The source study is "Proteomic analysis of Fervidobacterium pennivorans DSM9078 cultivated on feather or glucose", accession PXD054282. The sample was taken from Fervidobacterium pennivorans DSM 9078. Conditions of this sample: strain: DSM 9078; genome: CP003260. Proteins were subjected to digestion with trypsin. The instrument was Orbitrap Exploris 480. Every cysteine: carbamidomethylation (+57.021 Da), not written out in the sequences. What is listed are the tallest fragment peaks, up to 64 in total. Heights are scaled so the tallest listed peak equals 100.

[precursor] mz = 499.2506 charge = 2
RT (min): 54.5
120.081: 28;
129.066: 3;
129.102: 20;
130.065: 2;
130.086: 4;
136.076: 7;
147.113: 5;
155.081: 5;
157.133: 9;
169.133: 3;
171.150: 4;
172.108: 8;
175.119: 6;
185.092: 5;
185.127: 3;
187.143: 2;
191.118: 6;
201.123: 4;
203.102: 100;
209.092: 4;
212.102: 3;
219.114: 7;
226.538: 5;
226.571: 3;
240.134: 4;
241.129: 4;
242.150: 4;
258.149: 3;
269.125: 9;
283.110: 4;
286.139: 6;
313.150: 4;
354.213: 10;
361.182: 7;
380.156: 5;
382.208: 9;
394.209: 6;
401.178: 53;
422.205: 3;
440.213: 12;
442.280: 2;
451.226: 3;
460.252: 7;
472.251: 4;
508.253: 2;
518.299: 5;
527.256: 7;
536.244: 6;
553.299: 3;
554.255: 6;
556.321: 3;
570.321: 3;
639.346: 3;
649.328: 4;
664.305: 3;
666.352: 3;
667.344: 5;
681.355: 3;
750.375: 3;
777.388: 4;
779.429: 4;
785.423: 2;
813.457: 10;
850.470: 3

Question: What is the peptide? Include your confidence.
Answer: GGPGLGDIQPS
Conf.: very strong, 99%

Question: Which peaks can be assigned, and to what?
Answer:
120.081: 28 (?);
129.066: 3 (?);
129.102: 20 (?);
130.065: 2 (?);
130.086: 4 (?);
136.076: 7 (?);
147.113: 5 (?);
155.081: 5 (?);
157.133: 9 (?);
169.133: 3 (?);
171.150: 4 (?);
172.108: 8 (?);
175.119: 6 (?);
185.092: 5 (y2-H2O);
185.127: 3 (?);
187.143: 2 (?);
191.118: 6 (?);
201.123: 4 (?);
203.102: 100 (y2);
209.092: 4 (?);
212.102: 3 (b3);
219.114: 7 (?);
226.538: 5 (?);
226.571: 3 (?);
240.134: 4 (?);
241.129: 4 (a4);
242.150: 4 (?);
258.149: 3 (?);
269.125: 9 (b4);
283.110: 4 (?);
286.139: 6 (internal LGD);
313.150: 4 (y3-H2O);
354.213: 10 (a5);
361.182: 7 (?);
380.156: 5 (?);
382.208: 9 (b5);
394.209: 6 (?);
401.178: 53 (?);
422.205: 3 (?);
440.213: 12 (internal PGLGD);
442.280: 2 (?);
451.226: 3 (?);
460.252: 7 (?);
472.251: 4 (?);
508.253: 2 (?);
518.299: 5 (?);
527.256: 7 (?);
536.244: 6 (b7-H2O);
553.299: 3 (internal PGLGDI);
554.255: 6 (b7);
556.321: 3 (?);
570.321: 3 (?);
639.346: 3 (a8);
649.328: 4 (b8-H2O);
664.305: 3 (?);
666.352: 3 (?);
667.344: 5 (b8);
681.355: 3 (?);
750.375: 3 (?);
777.388: 4 (b9-H2O);
779.429: 4 (?);
785.423: 2 (?);
813.457: 10 (?);
850.470: 3 (?)

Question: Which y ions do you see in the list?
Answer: y2.

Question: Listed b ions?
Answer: b3, b4, b5, b7 and b8.